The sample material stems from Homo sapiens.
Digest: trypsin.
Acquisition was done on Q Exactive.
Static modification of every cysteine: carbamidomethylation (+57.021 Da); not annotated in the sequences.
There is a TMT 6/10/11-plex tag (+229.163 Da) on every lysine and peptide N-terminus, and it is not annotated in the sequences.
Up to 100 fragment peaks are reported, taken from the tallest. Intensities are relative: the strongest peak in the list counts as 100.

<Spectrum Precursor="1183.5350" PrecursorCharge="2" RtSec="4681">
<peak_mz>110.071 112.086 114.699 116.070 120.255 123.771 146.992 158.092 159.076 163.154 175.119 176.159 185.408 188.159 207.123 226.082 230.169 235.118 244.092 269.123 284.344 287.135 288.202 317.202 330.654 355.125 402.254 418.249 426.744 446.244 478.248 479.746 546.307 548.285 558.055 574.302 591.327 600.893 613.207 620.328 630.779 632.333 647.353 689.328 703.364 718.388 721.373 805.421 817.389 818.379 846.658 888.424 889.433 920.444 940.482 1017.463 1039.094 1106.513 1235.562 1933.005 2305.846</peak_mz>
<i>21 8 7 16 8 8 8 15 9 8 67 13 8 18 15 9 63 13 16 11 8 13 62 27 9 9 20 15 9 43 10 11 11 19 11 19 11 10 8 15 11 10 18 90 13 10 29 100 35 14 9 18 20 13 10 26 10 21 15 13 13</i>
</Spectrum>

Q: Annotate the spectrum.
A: y1 +R (175.119) | y4 +LME (548.285) | y5 +V (647.353) | y6 +A (718.388) | y7 +S (805.421) | y8 +D (920.444) | y10 +GE (1106.513) | y11 +E (1235.562) | b1 +S (317.202) | b2 +E (446.244) | b3 +Q (574.302) | b4 +D (689.328) | b5 +Q (817.389) | b6 +A (888.424) | b7 +E (1017.463) | y1-NH3 (158.092) | y2-NH3 (287.135) | a2 (418.249) | a3 (546.307) | SA internal (159.076) | QD internal (244.092) | immonium R-NH3 (112.086) | cleaved tag (230.169) | b6 iso1 (889.433)

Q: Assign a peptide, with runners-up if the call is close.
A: SEQDQAENEGEDSAVLMER (firm)